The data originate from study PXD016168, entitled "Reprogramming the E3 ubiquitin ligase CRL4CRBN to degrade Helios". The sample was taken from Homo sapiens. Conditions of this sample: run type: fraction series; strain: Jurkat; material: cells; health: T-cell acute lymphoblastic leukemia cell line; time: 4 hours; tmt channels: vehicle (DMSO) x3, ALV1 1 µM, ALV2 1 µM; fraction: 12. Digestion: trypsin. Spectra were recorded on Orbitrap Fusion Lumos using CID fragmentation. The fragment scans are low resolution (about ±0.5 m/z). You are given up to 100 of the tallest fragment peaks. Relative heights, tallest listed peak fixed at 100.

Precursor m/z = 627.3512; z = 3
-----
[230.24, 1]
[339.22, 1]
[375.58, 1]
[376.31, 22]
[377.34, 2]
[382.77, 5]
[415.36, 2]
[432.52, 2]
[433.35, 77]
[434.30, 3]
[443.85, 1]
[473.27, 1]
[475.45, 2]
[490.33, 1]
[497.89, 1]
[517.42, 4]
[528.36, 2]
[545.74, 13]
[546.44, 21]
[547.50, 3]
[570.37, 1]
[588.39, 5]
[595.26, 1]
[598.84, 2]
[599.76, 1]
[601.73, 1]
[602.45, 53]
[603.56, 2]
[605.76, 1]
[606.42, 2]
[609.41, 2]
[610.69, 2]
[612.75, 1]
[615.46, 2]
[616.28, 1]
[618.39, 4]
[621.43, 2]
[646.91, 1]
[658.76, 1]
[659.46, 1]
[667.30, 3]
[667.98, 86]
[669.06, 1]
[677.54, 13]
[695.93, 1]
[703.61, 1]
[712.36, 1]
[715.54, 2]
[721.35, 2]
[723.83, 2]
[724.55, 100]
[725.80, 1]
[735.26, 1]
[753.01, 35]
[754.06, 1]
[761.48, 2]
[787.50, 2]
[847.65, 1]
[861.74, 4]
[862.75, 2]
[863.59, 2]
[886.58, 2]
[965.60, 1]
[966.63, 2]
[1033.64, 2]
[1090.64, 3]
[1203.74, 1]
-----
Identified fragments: 376.31 y1, 433.35 y2, 546.44 y3, 677.54 y4, 886.58 b7, 1090.64 b9, 545.74 b9^2, 602.45 b10^2, 667.98 b11^2, 724.55 b12^2, 753.01 b13^2, 415.36 y2-18, 621.43 parent-18^3, 377.34 y1+i, 434.30 y2+i
Putative peptide: [+229.1629]-SGGNLEVM[+15.9949]GLMLGK[+229.1629]
Assignment confidence: almost certain
Lower-ranked matches: none in contention
Formula: C75[13C]8H144N18[15N]2O24S2 | Monoisotopic mass: 1879.0313 Da | Bond coverage: 6 of 13 | Protein match: COP9 signalosome complex subunit 5 (COPS5, Q92905) | Location: 71-84 | Protein's organism: Homo sapiens | Order taken from the database: S1-V7, M8-G9